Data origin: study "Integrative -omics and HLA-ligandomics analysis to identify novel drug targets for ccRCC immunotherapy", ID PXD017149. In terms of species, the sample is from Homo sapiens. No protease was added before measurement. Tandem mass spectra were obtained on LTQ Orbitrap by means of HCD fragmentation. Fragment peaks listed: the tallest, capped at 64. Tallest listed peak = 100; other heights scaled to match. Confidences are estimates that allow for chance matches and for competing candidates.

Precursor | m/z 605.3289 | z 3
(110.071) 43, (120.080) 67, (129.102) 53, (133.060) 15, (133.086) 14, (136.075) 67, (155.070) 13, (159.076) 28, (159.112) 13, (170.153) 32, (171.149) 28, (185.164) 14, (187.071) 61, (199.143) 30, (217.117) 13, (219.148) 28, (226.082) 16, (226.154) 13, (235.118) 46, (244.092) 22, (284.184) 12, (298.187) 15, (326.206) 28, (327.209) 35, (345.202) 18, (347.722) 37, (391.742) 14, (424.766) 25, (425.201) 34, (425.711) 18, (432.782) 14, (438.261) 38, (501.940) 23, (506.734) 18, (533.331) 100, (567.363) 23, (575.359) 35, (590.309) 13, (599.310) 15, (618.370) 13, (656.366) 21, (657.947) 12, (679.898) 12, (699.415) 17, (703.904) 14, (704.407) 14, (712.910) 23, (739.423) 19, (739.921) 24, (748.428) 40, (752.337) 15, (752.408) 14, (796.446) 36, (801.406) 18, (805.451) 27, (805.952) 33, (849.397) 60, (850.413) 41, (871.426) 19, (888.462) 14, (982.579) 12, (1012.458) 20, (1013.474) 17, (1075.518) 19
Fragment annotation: immonium H = 110.071; immonium F = 120.080; y2-H2O+ = 187.071; b2+ = 235.118; b3-H2O+ = 345.202; b11++ = 656.366; b12-H2O++ = 703.904; b12-NH3++ = 704.407; b12++ = 712.910; b13-H2O++ = 739.423; b13-NH3++ = 739.921; b13++ = 748.428; b14-H2O++ = 796.446; b14++ = 805.451; b14++ 13C = 805.952; y8-NH3+ = 871.426; y8+ = 888.462; y10-NH3+ = 1075.518
Likeliest peptide: HPKFIVGFTRQLANEG (very likely)
Theoretical neutral mass: 1812.9635 Da | Error: +0.8 ppm | Share of listed intensity explained: 32% | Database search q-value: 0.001 | Organism: Homo sapiens | Residues the ladder does not order: H1-P2, K3-F8, T9-Q11, E15-G16